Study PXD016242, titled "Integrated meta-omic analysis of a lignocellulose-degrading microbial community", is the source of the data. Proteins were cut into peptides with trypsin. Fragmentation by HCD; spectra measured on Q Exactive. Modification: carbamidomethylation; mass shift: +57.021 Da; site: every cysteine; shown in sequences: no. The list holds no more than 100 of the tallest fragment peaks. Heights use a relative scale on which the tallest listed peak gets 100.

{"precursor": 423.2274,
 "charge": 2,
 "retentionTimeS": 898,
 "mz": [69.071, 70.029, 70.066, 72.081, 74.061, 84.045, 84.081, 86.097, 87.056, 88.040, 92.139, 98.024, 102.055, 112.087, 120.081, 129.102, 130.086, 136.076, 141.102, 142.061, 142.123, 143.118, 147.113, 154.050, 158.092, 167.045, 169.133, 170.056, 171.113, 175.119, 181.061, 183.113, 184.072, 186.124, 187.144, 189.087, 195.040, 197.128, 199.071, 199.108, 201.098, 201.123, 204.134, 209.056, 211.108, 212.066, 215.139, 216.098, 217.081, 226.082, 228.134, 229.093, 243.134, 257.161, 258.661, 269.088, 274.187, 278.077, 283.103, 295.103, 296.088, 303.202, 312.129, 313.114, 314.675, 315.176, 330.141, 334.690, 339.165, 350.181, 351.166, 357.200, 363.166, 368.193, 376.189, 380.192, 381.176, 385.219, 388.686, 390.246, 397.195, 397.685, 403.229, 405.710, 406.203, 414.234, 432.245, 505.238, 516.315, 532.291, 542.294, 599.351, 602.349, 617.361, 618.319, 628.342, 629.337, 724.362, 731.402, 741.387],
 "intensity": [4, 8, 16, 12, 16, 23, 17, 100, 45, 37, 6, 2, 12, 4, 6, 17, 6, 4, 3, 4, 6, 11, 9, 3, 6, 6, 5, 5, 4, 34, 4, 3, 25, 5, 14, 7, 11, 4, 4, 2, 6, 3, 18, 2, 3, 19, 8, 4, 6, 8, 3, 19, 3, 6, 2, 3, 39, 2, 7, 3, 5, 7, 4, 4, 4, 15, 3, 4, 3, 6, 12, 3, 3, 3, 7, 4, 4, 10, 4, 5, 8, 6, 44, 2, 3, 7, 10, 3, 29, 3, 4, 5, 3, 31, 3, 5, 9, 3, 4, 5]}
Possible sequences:
1. NNTIEVR (prob. 99%)
Formula: C34H60N12O13
Calculated mass: 844.4403 Da
Precursor mass error: -0.0 ppm
Matched intensity: 53%
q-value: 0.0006
Protein: Homoserine dehydrogenase (Cthe_0290, A3DC50)
Protein positions: 256-262
Taxon: Acetivibrio thermocellus
Precursor neutral mass: 844.440 Da
Order taken from the database: none
Annotation:
175.12  y1
274.19  y2
403.23  y3
516.32  y4
258.66  y4^2
617.36  y5
731.40  y6
229.09  b2
330.14  b3
158.09  y1-NH3
257.16  y2-NH3
385.22  y3-H2O
599.35  y5-H2O
357.20  y6-H2O^2
212.07  b2-NH3
312.13  b3-H2O
313.11  b3-NH3
87.06  a1
201.10  a2
187.14  internal TI-CO
197.13  internal TI-H2O
215.14  internal TI
216.10  internal NT
243.13  internal IE
72.08  imm V
74.06  imm T
84.05  imm E-H2O
86.10  imm L/I
102.06  imm E
112.09  imm R-NH3